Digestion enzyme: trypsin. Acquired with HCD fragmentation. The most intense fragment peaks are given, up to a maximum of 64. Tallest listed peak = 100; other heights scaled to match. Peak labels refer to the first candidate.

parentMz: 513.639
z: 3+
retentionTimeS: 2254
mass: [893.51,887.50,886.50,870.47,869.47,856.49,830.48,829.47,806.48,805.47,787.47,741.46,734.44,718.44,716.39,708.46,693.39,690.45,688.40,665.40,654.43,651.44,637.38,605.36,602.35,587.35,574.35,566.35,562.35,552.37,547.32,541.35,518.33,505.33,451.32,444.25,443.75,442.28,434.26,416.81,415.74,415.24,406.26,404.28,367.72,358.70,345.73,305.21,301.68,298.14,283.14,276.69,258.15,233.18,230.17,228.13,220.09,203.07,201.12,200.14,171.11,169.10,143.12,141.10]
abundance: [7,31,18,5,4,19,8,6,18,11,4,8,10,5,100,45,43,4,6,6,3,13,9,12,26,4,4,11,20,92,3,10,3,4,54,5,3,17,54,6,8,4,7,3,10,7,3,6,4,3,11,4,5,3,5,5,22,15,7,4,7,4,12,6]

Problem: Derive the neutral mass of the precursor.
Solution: 1537.895 Da, obtained as 3 × (m/z − 1.00728).

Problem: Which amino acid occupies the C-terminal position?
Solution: Lysine, symbol K.

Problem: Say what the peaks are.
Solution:
451.32	y1+
566.35	y2+
637.38	y3+
734.44	y4+
367.72	y4++
404.28	b1+
518.33	b2+
605.36	b3+
718.44	b4+
805.47	b5+
587.35	b3-H2O+
787.47	b5-H2O+
690.45	a4+
305.21	whole tag

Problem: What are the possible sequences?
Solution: (+304.21)-VNSLSPADK(+304.21)
Chance of being right: 0.99
Not ruled out: none

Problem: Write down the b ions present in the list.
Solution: b1, b2, b3, b4 and b5.

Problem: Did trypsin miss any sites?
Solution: None present.

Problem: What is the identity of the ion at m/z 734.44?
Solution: You are looking at y4+ at m/z 734.44, which corresponds to the last 4 residues (PADK), charge 1+.